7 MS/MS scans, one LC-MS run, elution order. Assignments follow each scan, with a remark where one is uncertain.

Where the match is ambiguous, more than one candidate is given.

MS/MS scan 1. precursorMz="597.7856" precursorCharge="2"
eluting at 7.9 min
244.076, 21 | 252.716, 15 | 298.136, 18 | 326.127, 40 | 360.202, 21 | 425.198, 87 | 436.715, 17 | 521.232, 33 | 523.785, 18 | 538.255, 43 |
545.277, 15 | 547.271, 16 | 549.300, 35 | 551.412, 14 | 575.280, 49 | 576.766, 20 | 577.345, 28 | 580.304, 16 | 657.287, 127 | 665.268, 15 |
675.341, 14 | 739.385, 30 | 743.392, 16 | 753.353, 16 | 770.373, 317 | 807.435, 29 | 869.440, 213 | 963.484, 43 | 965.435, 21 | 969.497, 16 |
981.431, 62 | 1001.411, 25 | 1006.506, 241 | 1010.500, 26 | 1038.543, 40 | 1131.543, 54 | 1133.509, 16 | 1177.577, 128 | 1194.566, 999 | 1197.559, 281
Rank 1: [Carbamidomethyl]-MHVLHC[Carbamidomethyl]QGR
Posterior probability: 0.60
Could also be: M[Carbamidomethyl]HVLHC[Carbamidomethyl]QGR [0.25]
Positional isomers that this scan does not fully resolve.
Species: Homo sapiens
Ions assigned, assuming the first: {"298.136": "a2+", "326.127": "b2+", "360.202": "y3+", "425.198": "b3+", "657.287": "y5+", "675.341": "b5+", "753.353": "y6-NH3+", "770.373": "y6+", "869.440": "y7+", "1006.506": "y8+", "1194.566": "parent+"}

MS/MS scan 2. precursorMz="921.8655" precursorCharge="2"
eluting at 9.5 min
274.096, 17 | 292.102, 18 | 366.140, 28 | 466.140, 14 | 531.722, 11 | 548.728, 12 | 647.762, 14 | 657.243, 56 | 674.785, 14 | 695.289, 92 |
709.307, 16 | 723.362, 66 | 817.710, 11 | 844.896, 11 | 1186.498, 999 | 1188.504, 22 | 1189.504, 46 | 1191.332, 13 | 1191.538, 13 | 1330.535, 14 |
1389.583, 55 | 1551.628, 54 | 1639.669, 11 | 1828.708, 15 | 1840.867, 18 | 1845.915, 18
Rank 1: unassigned

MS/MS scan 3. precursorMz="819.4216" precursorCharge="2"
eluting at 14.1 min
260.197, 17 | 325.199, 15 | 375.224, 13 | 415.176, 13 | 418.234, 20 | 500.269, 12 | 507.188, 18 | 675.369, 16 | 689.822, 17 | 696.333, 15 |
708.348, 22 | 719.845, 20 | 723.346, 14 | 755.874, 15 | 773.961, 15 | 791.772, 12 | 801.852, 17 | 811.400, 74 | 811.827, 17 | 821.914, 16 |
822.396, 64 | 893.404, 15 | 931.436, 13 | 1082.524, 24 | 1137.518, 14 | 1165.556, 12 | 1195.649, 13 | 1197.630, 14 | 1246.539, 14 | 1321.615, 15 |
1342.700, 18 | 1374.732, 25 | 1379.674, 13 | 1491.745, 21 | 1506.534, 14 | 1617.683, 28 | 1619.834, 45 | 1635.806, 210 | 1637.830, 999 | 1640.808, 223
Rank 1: AKDQLTC[Carbamidomethyl]NK[Carbamidomethyl]FDLK
Posterior probability: 0.35
Ions assigned: {"260.197": "y2+", "375.224": "y3+", "689.822": "b11++", "719.845": "y11++", "931.436": "b8+", "1082.524": "y8+", "1491.745": "b12+", "1637.830": "parent+"}

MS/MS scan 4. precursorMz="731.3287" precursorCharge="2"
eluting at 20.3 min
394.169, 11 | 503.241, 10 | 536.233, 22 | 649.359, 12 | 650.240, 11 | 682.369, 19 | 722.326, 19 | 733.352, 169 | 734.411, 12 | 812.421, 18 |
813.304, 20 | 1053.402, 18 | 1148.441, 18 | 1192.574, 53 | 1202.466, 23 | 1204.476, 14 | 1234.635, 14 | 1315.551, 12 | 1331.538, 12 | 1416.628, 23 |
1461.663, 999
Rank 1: QC[Carbamidomethyl]T[Dehydrated]MFYSTSNIK
Posterior probability: 0.35
Ions assigned: {"649.359": "y6+", "650.240": "b5+", "722.326": "parent-H2O++", "812.421": "y7+", "813.304": "b6+", "1202.466": "b10+", "1315.551": "b11+", "1461.663": "parent+"}

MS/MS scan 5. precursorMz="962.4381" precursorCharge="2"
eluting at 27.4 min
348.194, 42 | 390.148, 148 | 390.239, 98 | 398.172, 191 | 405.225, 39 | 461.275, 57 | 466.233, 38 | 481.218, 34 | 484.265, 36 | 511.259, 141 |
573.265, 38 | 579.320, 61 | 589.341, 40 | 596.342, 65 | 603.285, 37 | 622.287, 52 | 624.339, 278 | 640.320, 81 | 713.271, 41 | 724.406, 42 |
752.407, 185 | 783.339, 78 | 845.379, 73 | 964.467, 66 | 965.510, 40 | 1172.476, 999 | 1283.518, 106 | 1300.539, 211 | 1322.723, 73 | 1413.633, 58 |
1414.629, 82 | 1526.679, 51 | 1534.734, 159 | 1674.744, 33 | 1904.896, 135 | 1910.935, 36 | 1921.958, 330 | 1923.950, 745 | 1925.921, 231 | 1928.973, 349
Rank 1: YAYLLQPSQFHGEPC[Carbamidomethyl]N
Posterior probability: 0.90
Modified residues: carbamidomethylation on C15 | Elemental formula: C87H122N22O26S | Share of listed intensity explained: 54% | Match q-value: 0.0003 | Species: Homo sapiens | Order taken from the database: Y1-A2, P7-F10, H11-E13, P14-N16
Ions assigned: {"348.194": "internal AYL", "390.148": "y3+", "390.239": "internal YLL", "398.172": "b3+", "461.275": "internal AYLL", "511.259": "b4+", "596.342": "a5+", "624.339": "b5+", "713.271": "y6+", "724.406": "a6+", "752.407": "b6+", "845.379": "y14++", "1172.476": "y10+", "1283.518": "y11-NH3+", "1300.539": "y11+", "1413.633": "y12+", "1414.629": "y12+ iso1", "1526.679": "y13+", "1534.734": "b13+"}

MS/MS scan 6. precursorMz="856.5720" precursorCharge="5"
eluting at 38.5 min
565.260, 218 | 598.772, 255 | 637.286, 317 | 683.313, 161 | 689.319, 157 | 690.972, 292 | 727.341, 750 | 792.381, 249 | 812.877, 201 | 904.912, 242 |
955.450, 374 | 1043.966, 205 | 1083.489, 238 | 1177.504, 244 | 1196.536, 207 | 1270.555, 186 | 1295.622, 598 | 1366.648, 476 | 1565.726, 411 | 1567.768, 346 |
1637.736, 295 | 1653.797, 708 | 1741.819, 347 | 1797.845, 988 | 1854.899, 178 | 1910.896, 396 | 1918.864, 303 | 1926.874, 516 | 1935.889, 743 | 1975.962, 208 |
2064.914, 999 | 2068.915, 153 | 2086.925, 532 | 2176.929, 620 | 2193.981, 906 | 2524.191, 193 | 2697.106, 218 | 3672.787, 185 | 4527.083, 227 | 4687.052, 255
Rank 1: not identified

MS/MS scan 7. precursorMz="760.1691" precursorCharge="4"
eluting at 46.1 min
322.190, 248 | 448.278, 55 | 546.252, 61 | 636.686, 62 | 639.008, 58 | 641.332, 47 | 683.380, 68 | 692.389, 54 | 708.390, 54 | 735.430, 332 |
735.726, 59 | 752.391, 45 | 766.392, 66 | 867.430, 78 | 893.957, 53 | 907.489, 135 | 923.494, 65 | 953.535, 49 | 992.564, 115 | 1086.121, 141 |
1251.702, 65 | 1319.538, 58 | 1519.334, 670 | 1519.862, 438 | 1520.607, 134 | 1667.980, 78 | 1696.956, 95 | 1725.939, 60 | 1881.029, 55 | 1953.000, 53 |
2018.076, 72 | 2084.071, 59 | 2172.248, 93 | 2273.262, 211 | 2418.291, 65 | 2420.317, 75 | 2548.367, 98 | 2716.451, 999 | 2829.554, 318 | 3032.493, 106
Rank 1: AHLPAEFTPAVHASLDKFLASVSTVLTSK
Posterior probability: 0.90
Modified residues: none | Elemental formula: C139H221N35O41 | Share of listed intensity explained: 55% | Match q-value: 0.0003 | Species: Homo sapiens | Order taken from the database: A1-H2, P4-A5, E6-F7, P9-L19, A20-V22, S23-V25, L26-K29
Ions assigned: {"322.190": "b3+", "448.278": "y4+", "735.430": "y7+", "766.392": "b7+", "867.430": "b8+", "992.564": "y10+", "1086.121": "y21++", "1519.334": "parent++", "2548.367": "y24+", "2716.451": "y26+", "2829.554": "y27+"}

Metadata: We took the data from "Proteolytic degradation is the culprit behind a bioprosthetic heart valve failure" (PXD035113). Species of origin: Homo sapiens. The digest was prepared with trypsin. Instrument | maXis.